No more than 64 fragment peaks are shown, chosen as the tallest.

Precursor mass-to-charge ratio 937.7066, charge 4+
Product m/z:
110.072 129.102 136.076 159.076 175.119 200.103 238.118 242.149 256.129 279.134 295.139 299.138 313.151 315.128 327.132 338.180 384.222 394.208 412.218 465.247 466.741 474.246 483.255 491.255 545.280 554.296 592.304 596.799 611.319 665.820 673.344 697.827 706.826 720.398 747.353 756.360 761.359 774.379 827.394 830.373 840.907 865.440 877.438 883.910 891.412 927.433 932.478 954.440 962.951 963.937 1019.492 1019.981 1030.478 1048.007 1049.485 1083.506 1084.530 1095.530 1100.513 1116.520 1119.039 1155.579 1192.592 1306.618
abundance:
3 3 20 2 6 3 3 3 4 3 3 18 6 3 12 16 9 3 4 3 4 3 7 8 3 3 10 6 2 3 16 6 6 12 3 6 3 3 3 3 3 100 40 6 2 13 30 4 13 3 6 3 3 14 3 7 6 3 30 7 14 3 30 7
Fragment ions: 110.072 -> immonium H; 136.076 -> immonium Y; 159.076 -> int. GT; 175.119 -> y1; 200.103 -> int. AAG; 238.118 -> int. PGT-18; 242.149 -> int. VAA; 256.129 -> int. PGT; 299.138 -> a2; 313.151 -> int. PGTG; 327.132 -> b2; 412.218 -> int. PGTGV; 466.741 -> y8(2+); 474.246 -> int. PPHAA; 483.255 -> int. PGTGVA; 491.255 -> y4; 545.280 -> int. PPHAAA; 592.304 -> y5; 596.799 -> y10(2+); 697.827 -> b15-18(2+); 706.826 -> b15(2+); 720.398 -> y6; 747.353 -> b16-18(2+); 756.360 -> b16(2+); 761.359 -> y13(2+); 827.394 -> b18(2+); 830.373 -> b7; 883.910 -> y16(2+); 927.433 -> y17(2+); 932.478 -> y8; 954.440 -> b9-18; 962.951 -> y18(2+); 1019.492 -> y19(2+); 1048.007 -> y20(2+); 1083.506 -> y21(2+); 1095.530 -> y9; 1100.513 -> b11; 1119.039 -> y22(2+); 1192.592 -> y10; 1306.618 -> y11
Putative peptide: YYTPPHAAAGAPGTGVAAGLASSSASQNPYPDKTSQTR 99%
Modified residues: none
Calculated mass: 3746.7925 Da
Error: +1.3 ppm
Share of listed intensity explained: 58%
From protein: Coatomer subunit zeta (NCU02538, Q7SHS6)
Organism: Neurospora crassa

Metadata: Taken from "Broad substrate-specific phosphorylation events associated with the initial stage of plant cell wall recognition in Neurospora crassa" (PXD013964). The specimen is from Neurospora crassa. The digesting enzyme was trypsin. The data come from Q Exactive.